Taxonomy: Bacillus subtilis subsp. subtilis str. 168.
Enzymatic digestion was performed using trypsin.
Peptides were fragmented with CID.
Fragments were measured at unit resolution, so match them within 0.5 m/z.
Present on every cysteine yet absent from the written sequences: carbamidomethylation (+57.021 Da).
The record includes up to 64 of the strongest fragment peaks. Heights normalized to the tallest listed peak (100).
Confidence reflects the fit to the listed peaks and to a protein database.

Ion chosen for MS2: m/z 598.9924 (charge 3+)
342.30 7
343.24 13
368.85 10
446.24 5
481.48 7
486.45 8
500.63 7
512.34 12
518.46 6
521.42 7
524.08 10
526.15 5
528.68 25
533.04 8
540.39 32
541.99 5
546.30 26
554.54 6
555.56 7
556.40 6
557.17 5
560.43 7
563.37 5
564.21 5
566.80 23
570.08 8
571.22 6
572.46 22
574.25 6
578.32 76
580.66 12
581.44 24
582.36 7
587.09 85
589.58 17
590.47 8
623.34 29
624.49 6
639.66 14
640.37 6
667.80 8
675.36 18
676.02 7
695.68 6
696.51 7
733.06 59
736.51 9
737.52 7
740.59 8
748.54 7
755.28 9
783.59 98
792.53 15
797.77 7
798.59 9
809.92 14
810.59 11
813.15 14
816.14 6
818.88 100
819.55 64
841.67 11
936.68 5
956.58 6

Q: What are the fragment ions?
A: 368.85 (y6++) | 446.24 (b5) | 526.15 (y4) | 533.04 (y9++) | 587.09 (b12++) | 589.58 (y10++) | 623.34 (y5) | 624.49 (y5 iso1) | 675.36 (y12++) | 733.06 (y13++) | 736.51 (y6) | 783.59 (y14++) | 818.88 (y15++) | 936.68 (y8)

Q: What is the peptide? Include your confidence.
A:
1. GTATDATIQSLLPHLEK - 99%

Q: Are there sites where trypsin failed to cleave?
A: Missed sites: 0.

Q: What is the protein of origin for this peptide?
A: 6-phosphogluconate dehydrogenase, NADP(+)-dependent, decarboxylating (gndA, P80859), residues 77 to 93.

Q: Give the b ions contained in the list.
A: b5 and b12.

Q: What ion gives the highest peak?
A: The ion observed at m/z 818.88 is y15++. It represents the last 15 residues (ATDATIQSLLPHLEK), charge 2+.